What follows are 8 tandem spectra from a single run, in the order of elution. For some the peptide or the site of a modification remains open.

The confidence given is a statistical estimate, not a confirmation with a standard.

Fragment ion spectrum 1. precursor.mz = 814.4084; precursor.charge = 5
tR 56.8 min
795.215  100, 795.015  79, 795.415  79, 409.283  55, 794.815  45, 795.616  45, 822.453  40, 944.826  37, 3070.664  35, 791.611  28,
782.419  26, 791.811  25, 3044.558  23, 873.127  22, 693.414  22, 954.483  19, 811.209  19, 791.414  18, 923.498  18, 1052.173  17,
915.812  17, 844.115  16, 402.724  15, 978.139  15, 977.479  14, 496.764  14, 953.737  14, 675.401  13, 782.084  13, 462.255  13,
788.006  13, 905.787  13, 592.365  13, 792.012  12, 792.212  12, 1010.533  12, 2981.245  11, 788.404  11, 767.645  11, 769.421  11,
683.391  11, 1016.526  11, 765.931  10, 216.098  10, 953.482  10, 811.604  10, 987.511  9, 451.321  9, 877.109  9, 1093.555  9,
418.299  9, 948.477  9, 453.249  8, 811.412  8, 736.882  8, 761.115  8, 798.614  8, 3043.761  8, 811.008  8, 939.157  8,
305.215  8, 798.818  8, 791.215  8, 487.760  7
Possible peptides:
1) [+304.2071]-LSSTETSQSQSSHEEFRQEVTGSSAVS[+79.9663]PIRK[+304.2071] (uncertain, 40%)
2) [+304.2071]-LSSTETSQS[+79.9663]QSSHEEFRQEVTGSSAVSPIRK[+304.2071] (outside chance, 15%)
3) [+304.2071]-LSSTETSQSQSS[+79.9663]HEEFRQEVTGSSAVSPIRK[+304.2071] (outside chance, 10%)
4) [+304.2071]-LSSTETSQSQS[+79.9663]SHEEFRQEVTGSSAVSPIRK[+304.2071] (outside chance, 10%)
The doubt is over which residue is modified.
Marked peaks (first sequence): {"451.321": "y1", "409.283": "y4++", "905.787": "y21+++", "948.477": "y22+++", "977.479": "y23+++", "418.299": "b1", "592.365": "b3", "693.414": "b4", "822.453": "b5", "923.498": "b6", "1010.533": "b7", "675.401": "b4-H2O", "794.815": "prec-H3PO4^5", "811.008": "prec-NH3^5", "305.215": "tag ion", "795.015": "prec-H3PO4^5 iso1", "795.215": "prec-H3PO4^5 iso2", "795.415": "prec-H3PO4^5 iso3", "811.209": "prec-NH3^5 iso1", "811.412": "prec-NH3^5 iso2"}

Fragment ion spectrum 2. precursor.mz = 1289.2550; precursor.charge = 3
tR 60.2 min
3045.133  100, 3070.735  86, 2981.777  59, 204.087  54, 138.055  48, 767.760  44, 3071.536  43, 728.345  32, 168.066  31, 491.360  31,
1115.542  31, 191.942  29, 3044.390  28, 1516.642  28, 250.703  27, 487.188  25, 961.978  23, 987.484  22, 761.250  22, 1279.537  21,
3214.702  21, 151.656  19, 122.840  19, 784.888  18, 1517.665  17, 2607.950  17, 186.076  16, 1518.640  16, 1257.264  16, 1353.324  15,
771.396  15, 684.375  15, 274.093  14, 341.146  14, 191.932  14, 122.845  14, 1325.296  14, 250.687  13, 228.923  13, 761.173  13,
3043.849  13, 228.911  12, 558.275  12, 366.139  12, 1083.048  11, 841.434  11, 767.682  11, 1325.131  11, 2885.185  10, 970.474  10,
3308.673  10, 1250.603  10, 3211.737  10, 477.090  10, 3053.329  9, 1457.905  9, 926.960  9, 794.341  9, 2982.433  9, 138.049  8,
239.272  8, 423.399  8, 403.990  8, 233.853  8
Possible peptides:
1) [+304.2071]-ANGHSTDQPQDLLGNSLQAPAS[+79.9663]PSSSTSSHC[+57.0215]SSR (favoured, 80%)
Marked peaks: {"1279.537": "y12", "684.375": "b4", "987.484": "b7", "1115.542": "b8", "558.275": "b8++", "728.345": "b11++", "784.888": "b12++", "841.434": "b13++", "926.960": "b15++", "970.474": "b16++", "1516.642": "y15-H3PO4", "794.341": "y16-H3PO4++"}

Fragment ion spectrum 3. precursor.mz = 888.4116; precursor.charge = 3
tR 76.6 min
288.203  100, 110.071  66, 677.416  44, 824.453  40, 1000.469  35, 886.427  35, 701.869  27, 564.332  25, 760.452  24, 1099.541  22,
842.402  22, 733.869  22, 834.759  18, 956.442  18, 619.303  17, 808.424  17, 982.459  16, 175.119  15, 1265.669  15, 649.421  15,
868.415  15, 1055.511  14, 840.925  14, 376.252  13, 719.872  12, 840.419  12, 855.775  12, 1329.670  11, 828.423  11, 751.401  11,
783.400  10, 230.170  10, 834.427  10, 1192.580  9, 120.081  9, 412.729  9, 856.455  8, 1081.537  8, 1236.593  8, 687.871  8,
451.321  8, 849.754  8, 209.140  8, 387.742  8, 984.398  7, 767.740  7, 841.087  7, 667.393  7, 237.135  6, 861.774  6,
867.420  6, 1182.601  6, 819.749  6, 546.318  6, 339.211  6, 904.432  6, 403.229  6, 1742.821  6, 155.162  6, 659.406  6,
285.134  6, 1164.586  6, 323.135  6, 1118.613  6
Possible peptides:
1) [+304.2071]-ASTIM[+15.9949]PSSSFHVNPTS[+79.9663]SEDLR (probable, 85%)
2) [+304.2071]-ASTIM[+15.9949]PSSSFHVNPT[+79.9663]SSEDLR (outside chance, 10%)
The doubt is over which residue is modified.
Mods: a TMTpro tag on the N-terminus, oxidation on M5 and phosphorylation on S16 | Theoretical neutral mass: 2662.2271 Da | Error: -5.3 ppm | Backbone bonds with an ion: 13 of 20
Marked peaks (first sequence): {"175.119": "y1", "288.203": "y2", "403.229": "y3", "619.303": "y5", "984.398": "y8", "376.252": "b1", "564.332": "b3", "677.416": "b4", "824.453": "b5", "1182.601": "b9", "1329.670": "b10", "733.869": "b11++", "783.400": "b12++", "840.419": "b13++", "886.427": "y8-H3PO4", "1000.469": "y9-H3PO4", "1099.541": "y10-H3PO4", "1236.593": "y11-H3PO4", "546.318": "b3-H2O", "659.406": "b4-H2O", "760.452": "b5-CH4SO", "1164.586": "b9-H2O", "1265.669": "b10-CH4SO", "649.421": "a4", "209.140": "int HV-CO", "237.135": "int HV", "285.134": "int FH", "110.071": "imm. H", "120.081": "imm. F", "840.925": "b13++ iso1"}

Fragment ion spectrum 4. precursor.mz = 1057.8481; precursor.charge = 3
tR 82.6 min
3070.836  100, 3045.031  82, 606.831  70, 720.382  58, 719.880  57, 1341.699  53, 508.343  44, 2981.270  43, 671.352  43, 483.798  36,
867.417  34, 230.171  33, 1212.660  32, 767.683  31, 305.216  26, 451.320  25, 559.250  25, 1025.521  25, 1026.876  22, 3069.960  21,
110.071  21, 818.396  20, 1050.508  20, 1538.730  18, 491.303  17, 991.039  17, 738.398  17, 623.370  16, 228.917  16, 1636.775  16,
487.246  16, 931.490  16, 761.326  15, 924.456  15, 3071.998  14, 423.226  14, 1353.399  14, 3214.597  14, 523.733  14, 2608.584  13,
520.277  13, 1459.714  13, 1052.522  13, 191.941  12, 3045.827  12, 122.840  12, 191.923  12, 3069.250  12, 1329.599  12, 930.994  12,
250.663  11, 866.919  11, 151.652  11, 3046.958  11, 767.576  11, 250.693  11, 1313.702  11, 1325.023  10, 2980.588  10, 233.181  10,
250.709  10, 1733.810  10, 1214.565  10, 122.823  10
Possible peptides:
1) [+304.2071]-K[+304.2071]NDMDEPPPLDYGS[+79.9663]GEDDGK[+304.2071] (secure, 99%)
Mods: a TMTpro tag on the N-terminus, a TMTpro tag on K1, phosphorylation on S14 and a TMTpro tag on K20 | Theoretical neutral mass: 3170.4937 Da | Error: +9.1 ppm | Backbone bonds with an ion: 10 of 19
Marked peaks: {"451.320": "y1", "508.343": "y2", "623.370": "y3", "738.398": "y4", "924.456": "y6", "483.798": "b3++", "1212.660": "b5", "606.831": "b5++", "1341.699": "b6", "671.352": "b6++", "719.880": "b7++", "930.994": "b11++", "720.382": "y4-H2O", "1050.508": "y8-H3PO4", "761.326": "y11-H2O++", "1538.730": "y12-H3PO4", "818.396": "y13-H3PO4++", "866.919": "y14-H3PO4++", "1313.702": "a6", "423.226": "int PPLD", "520.277": "int PPPLD", "305.216": "tag ion", "931.490": "b11++ iso1"}

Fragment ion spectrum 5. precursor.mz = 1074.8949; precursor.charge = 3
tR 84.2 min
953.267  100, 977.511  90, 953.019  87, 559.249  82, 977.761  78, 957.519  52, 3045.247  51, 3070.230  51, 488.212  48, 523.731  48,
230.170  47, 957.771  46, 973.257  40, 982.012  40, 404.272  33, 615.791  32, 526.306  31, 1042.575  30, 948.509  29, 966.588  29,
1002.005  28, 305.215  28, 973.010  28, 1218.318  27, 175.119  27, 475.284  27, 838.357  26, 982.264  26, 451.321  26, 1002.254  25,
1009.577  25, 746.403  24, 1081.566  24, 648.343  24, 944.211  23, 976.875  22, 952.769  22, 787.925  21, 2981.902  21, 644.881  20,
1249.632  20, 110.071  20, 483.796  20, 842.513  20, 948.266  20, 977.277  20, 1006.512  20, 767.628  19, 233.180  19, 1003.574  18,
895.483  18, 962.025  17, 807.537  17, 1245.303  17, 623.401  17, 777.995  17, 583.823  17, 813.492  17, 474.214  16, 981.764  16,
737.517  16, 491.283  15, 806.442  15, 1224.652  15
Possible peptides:
1) [+304.2071]-TS[+79.9663]PLK[+304.2071]DNPS[+79.9663]PEPQLDDIK[+304.2071]R (uncertain, 50%)
2) [+304.2071]-T[+79.9663]SPLK[+304.2071]DNPS[+79.9663]PEPQLDDIK[+304.2071]R (outside chance, 5%)
The doubt is over which residue is modified.
Marked peaks (first sequence): {"175.119": "y1", "644.881": "y8++", "475.284": "b2-H3PO4", "305.215": "tag ion"}

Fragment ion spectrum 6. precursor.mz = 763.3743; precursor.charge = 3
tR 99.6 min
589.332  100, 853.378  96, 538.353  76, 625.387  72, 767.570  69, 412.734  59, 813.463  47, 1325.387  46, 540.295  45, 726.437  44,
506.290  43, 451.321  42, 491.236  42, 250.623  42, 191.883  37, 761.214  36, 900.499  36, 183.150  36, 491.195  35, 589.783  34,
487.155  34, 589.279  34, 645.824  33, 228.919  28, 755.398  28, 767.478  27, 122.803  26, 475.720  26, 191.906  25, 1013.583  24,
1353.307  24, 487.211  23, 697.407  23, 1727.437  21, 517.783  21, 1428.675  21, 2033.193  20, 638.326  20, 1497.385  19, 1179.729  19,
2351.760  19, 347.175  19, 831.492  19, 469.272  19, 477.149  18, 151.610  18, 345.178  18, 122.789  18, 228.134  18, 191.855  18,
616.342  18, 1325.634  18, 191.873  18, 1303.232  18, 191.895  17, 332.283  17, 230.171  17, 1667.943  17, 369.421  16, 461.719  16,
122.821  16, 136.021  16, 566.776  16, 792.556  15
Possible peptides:
1) [+304.2071]-SNT[+79.9663]PS[+79.9663]PLNLSSTSSK[+304.2071] (secure, 99%)
Mods: a TMTpro tag on the N-terminus, phosphorylation on T3, phosphorylation on S5 and a TMTpro tag on K15 | Theoretical neutral mass: 2287.0995 Da | Error: +0.7 ppm | Backbone bonds with an ion: 8 of 14 | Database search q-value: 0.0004
Marked peaks: {"451.321": "y1", "538.353": "y2", "625.387": "y3", "726.437": "y4", "813.463": "y5", "900.499": "y6", "1013.583": "y7", "506.290": "b2", "589.332": "b3-H3PO4", "853.378": "b5-H3PO4"}

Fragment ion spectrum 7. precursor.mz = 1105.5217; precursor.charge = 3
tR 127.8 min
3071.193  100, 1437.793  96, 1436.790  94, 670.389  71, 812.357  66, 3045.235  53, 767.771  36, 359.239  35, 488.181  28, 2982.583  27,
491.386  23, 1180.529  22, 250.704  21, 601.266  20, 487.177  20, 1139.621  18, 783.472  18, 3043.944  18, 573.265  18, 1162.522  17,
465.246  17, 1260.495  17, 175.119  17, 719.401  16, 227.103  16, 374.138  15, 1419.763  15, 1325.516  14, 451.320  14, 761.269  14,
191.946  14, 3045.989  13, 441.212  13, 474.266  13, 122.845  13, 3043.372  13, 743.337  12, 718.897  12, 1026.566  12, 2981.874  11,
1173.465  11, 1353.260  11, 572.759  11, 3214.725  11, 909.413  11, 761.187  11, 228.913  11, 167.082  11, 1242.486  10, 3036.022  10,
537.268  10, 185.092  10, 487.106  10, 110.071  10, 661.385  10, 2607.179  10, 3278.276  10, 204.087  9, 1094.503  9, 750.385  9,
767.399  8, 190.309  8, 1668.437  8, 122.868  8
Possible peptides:
1) [+304.2071]-C[+57.0215]YDS[+79.9663]PPSSPEM[+15.9949]NIPSLNNQLPVDAIR (probable, 90%)
Mods: a TMTpro tag on the N-terminus, carbamidomethylation on C1, phosphorylation on S4 and oxidation on M11 | Theoretical neutral mass: 3313.5321 Da | Error: +3.4 ppm | Backbone bonds with an ion: 9 of 25 | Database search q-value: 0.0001
Marked peaks: {"175.119": "y1", "359.239": "y3", "474.266": "y4", "670.389": "y6", "783.472": "y7", "1139.621": "y10", "1436.790": "y13", "718.897": "y13++", "465.246": "b1", "743.337": "b3", "1419.763": "y13-NH3", "812.357": "b4-H3PO4", "909.413": "b5-H3PO4", "1173.465": "b7-H2O", "1180.529": "b8-H3PO4", "1260.495": "b8-H2O", "374.138": "int PEM[+15.9949]", "488.181": "int PEM[+15.9949]N", "601.266": "int PEM[+15.9949]NI", "719.401": "y13++ iso1", "1437.793": "y13 iso1"}

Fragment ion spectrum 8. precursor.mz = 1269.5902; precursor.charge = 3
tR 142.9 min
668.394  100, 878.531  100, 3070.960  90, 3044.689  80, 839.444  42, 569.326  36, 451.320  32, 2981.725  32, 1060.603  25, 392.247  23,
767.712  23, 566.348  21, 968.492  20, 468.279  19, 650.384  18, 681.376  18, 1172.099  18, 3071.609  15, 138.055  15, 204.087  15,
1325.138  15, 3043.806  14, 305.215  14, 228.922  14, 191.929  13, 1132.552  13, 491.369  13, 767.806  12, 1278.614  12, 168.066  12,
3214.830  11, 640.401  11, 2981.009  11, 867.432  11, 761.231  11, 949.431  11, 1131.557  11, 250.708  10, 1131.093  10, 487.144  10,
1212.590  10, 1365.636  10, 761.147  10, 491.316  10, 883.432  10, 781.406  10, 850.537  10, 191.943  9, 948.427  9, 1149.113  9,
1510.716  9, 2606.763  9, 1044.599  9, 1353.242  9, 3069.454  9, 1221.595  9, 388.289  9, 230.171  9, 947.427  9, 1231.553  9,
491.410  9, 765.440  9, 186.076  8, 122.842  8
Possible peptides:
1) [+304.2071]-YTVPLPS[+79.9663]PVQDSENLSGESGSFYEGTDDK[+304.2071] (favoured, 75%)
Marked peaks: {"451.320": "y1", "566.348": "y2", "681.376": "y3", "839.444": "y5", "968.492": "y6", "1131.557": "y7", "1278.614": "y8", "1365.636": "y9", "468.279": "b1", "569.326": "b2", "668.394": "b3", "765.440": "b4", "878.531": "b5", "650.384": "b3-H2O", "1044.599": "b7-H3PO4", "640.401": "a3", "850.537": "a5", "305.215": "tag ion", "1132.552": "y7 iso1"}

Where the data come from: The material is from Mus musculus. The study characterises knock-in mice carrying a human autism-linked Dyrk1a frameshift mutation (I48K) and tests whether early chronic lithium treatment rescues their phenotypes. Whole-brain phospho-proteomes were compared between wild-type and mutant mice, vehicle- or lithium-treated, at postnatal day 21. Only two fraction runs are deposited, so each run likely holds several conditions. Conditions of this sample: material: whole brain; time: postnatal day 21; extract: phosphopeptide immunoaffinity enrichment. Protease for the digest: trypsin. Fragmentation by HCD; spectra measured on Orbitrap Fusion.